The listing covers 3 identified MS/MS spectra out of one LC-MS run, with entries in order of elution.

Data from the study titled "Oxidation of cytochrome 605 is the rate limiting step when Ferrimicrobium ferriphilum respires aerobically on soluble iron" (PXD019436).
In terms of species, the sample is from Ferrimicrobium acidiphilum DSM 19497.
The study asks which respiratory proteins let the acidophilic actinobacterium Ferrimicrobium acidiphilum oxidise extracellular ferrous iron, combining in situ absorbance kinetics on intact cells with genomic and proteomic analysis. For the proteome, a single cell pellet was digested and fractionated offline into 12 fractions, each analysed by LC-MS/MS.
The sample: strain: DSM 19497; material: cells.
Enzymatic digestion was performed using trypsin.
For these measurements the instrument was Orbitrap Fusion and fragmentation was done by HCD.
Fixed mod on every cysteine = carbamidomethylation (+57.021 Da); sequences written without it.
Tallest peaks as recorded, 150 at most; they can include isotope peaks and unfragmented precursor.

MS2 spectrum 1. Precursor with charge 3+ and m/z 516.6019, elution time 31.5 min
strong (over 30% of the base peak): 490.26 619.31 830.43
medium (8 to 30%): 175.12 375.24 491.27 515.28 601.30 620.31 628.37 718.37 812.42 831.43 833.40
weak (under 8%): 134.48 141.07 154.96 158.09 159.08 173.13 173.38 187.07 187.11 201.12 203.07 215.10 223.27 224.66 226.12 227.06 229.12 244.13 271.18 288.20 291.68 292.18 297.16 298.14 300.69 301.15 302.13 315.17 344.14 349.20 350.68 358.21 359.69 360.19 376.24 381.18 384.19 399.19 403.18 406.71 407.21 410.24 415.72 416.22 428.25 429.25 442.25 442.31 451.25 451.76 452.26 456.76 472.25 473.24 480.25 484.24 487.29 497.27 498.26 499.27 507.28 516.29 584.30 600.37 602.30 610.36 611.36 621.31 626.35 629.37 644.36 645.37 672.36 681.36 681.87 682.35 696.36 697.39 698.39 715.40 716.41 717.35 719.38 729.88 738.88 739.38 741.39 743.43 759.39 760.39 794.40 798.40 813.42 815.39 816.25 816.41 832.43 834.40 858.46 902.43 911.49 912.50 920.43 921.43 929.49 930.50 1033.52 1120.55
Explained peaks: 175.12 (y1), 288.20 (y2), 375.24 (y3), 490.26 (y4), 619.31 (y5), 718.37 (y6), 359.69 (y6++), 833.40 (y7), 920.43 (y8), 1033.52 (y9), 1120.55 (y10), 681.36 (y12++), 738.88 (y13++), 187.07 (b2), 315.17 (b3), 428.25 (b4), 628.37 (b6), 715.40 (b7), 358.21 (b7++), 830.43 (b8), 415.72 (b8++), 929.49 (b9), 158.09 (y1-NH3), 271.18 (y2-NH3), 472.25 (y4-H2O), 473.24 (y4-NH3), 601.30 (y5-H2O), 301.15 (y5-H2O++), 350.68 (y6-H2O++), 815.39 (y7-H2O), 902.43 (y8-H2O), 672.36 (y12-H2O++), 729.88 (y13-H2O++), 297.16 (b3-H2O), 298.14 (b3-NH3), 410.24 (b4-H2O), 497.27 (b5-H2O), 498.26 (b5-NH3), 610.36 (b6-H2O), 697.39 (b7-H2O), 349.20 (b7-H2O++), 812.42 (b8-H2O), 406.71 (b8-H2O++), 911.49 (b9-H2O), 159.08 (a2), 600.37 (a6), 173.13 (int(IS-CO)), 187.11 (int(DV-CO)), 201.12 (int(IS)), 203.07 (int(SD)), 215.10 (int(DV)), 229.12 (int(VE)), 244.13 (int(DK)), 302.13 (int(SDV)), 403.18 (int(SLSD)), 442.31 (int(KISL)), 360.19 (y6++ 13C), 376.24 (y3 13C), 407.21 (b8-H2O++ 13C), 416.22 (b8++ 13C), 429.25 (b4 13C), 491.27 (y4 13C), 602.30 (y5-H2O 13C), 611.36 (b6-H2O 13C), 620.31 (y5 13C), 621.31 (y5 13C2), 629.37 (b6 13C), 716.41 (b7 13C), 719.38 (y6 13C), 739.38 (y13++ 13C), 813.42 (b8-H2O 13C), 831.43 (b8 13C), 832.43 (b8 13C2), 834.40 (y7 13C), 912.50 (b9-H2O 13C), 921.43 (y8 13C), 930.50 (b9 13C)
Call: ADKISLSDVEDSIR [0.99]

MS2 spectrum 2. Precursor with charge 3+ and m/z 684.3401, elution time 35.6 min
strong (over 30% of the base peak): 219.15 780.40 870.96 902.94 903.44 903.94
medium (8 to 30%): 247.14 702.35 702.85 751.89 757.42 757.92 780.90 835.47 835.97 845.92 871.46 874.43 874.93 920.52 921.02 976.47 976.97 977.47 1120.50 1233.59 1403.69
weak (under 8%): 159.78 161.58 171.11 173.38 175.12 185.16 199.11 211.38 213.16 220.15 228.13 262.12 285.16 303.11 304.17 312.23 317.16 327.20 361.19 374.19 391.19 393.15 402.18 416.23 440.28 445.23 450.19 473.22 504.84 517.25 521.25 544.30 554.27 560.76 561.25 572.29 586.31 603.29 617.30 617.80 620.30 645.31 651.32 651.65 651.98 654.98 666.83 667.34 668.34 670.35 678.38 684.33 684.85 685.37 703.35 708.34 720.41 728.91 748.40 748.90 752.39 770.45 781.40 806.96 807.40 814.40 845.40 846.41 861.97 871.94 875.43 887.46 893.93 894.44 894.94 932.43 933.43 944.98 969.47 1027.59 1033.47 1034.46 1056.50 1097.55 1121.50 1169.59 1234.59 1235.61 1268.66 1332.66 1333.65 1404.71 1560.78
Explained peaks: 175.12 (y1), 391.19 (y3), 651.32 (y5), 708.34 (y6), 845.40 (y7), 932.43 (y8), 1033.47 (y9), 1120.50 (y10), 560.76 (y10++), 1233.59 (y11), 617.30 (y11++), 1332.66 (y12), 666.83 (y12++), 1403.69 (y13), 702.35 (y13++), 751.89 (y14++), 780.40 (y15++), 845.92 (y16++), 874.43 (y17++), 902.94 (y18++), 976.47 (y19++), 247.14 (b2), 304.17 (b3), 361.19 (b4), 1056.50 (y10-CH4SO), 1169.59 (y11-CH4SO), 1268.66 (y12-CH4SO), 670.35 (y13-CH4SO++), 893.93 (y18-H2O++), 748.40 (b16-H2O++), 219.15 (a2), 171.11 (int(VA)), 185.16 (int(VL-CO)), 213.16 (int(VL)), 228.13 (int(GVA)), 262.12 (int(FGG)), 303.11 (int(GGMG)), 327.20 (int(GVAV)), 220.15 (a2 13C), 617.80 (y11++ 13C), 667.34 (y12++ 13C), 702.85 (y13++ 13C), 703.35 (y13++ 13C2), 748.90 (b16-H2O++ 13C), 752.39 (y14++ 13C), 780.90 (y15++ 13C), 781.40 (y15++ 13C2), 846.41 (y16++ 13C), 874.93 (y17++ 13C), 875.43 (y17++ 13C2), 903.44 (y18++ 13C), 903.94 (y18++ 13C2), 933.43 (y8 13C), 976.97 (y19++ 13C), 977.47 (y19++ 13C2), 1121.50 (y10 13C), 1234.59 (y11 13C), 1333.65 (y12 13C)
Call: VFGGMGVAVLSTSHGLM[+15.9949]TDR [0.99]

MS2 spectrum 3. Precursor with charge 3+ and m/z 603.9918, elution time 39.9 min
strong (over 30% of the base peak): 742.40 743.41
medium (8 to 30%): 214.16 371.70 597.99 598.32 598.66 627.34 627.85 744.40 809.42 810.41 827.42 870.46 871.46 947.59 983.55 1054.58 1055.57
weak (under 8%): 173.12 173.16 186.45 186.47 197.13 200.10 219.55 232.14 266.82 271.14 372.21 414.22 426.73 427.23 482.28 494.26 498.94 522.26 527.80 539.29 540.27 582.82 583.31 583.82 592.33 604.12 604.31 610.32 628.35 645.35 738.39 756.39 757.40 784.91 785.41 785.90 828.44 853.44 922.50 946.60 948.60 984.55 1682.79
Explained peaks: 232.14 (y2), 482.28 (y4), 645.35 (y5), 742.40 (y6), 371.70 (y6++), 870.46 (y7), 983.55 (y8), 1054.58 (y9), 527.80 (y9++), 627.34 (y11++), 784.91 (y14++), 756.39 (b7), 827.42 (b8), 853.44 (y7-NH3), 583.31 (y10-NH3++), 540.27 (b5-NH3), 610.32 (b6-H2O), 738.39 (b7-H2O), 809.42 (b8-H2O), 810.41 (b8-NH3), 922.50 (b9-H2O), 214.16 (a2), 597.99 (parent-H2O+++), 598.32 (parent-NH3+++), 200.10 (int(AQ)), 271.14 (int(AQA)), 372.21 (y6++ 13C), 598.66 (parent-NH3+++ 13C), 627.85 (y11++ 13C), 628.35 (y11++ 13C2), 743.41 (y6 13C), 785.41 (y14++ 13C), 871.46 (y7 13C), 984.55 (y8 13C)
Call: QLDSIAQALQPYLHGR [0.99]